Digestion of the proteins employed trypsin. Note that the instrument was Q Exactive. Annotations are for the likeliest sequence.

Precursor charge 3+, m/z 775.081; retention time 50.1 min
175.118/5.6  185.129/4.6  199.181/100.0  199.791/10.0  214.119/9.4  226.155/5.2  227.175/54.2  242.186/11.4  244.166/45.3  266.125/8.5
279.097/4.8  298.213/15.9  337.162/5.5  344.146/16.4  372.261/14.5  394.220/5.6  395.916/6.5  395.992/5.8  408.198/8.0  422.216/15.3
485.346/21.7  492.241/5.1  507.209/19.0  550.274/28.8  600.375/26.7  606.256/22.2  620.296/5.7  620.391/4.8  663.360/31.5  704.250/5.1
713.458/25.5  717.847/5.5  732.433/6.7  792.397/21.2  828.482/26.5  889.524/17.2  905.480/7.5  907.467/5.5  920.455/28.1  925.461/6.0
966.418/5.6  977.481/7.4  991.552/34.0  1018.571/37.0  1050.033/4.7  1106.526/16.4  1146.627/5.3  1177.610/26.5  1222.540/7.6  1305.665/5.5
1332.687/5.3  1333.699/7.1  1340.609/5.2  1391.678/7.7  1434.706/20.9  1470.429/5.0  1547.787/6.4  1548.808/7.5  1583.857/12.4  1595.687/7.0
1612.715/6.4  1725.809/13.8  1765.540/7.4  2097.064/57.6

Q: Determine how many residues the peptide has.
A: Number of residues: 21.

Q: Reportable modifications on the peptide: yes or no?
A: No reportable modification.

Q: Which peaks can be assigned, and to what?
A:
y2 +PK	244.166
y3 +K	372.261
y4 +L	485.346
y5 +D	600.375
y6 +I	713.458
y7 +D	828.482
y8 +Y	991.552
y10 +GE	1177.610
y11 +Q	1305.665
y12 +E	1434.706
y12^2	717.847
y13 +I	1547.787
y19	2097.064
b2 +LL	227.175
b3 +A	298.213
b9	889.524
b10 +E	1018.571
b11 +Q	1146.627
b13 +GE	1332.687
y2-H2O	226.155
a2	199.181
internal LA	185.129
internal AAA	214.119
internal LK	242.186
internal HQ	266.125
internal YD	279.097
internal AHQ	337.162
internal DID	344.146
internal AAHQ	408.198
internal YDID	507.209
b13 13C	1333.699

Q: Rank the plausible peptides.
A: LLAAAAHQIEQGEYDIDLKPK, 0.99

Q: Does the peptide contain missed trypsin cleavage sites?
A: None were missed.

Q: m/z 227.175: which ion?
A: Ion b2 is the peak at m/z 227.175: the first 2 residues (LL), charge 1+.